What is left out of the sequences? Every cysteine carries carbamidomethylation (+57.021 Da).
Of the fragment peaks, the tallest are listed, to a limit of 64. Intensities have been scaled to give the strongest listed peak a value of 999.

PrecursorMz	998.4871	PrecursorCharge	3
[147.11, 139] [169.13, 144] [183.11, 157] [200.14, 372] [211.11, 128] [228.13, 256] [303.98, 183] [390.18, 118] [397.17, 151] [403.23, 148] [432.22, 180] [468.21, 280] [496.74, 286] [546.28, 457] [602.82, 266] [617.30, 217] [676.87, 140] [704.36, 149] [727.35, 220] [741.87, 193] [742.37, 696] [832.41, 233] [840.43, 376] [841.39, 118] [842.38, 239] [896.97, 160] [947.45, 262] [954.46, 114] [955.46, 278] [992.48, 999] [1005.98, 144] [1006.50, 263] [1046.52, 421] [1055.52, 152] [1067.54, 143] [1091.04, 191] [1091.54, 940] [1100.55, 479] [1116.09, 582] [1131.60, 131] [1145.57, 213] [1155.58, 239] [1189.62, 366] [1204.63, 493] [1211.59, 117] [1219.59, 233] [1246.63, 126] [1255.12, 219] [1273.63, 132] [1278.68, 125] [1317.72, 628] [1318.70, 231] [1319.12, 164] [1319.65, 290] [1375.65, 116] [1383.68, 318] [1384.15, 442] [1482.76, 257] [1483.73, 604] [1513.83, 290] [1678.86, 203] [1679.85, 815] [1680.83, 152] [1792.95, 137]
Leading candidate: unassigned

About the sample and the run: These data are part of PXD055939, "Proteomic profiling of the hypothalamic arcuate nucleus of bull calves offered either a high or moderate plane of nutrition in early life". In terms of species, the sample is from Bos taurus. Conditions of this sample: material: hypothalamic arcuate nucleus. Cleavage enzyme: trypsin. Acquisition details: instrument Q Exactive HF, fragmentation HCD.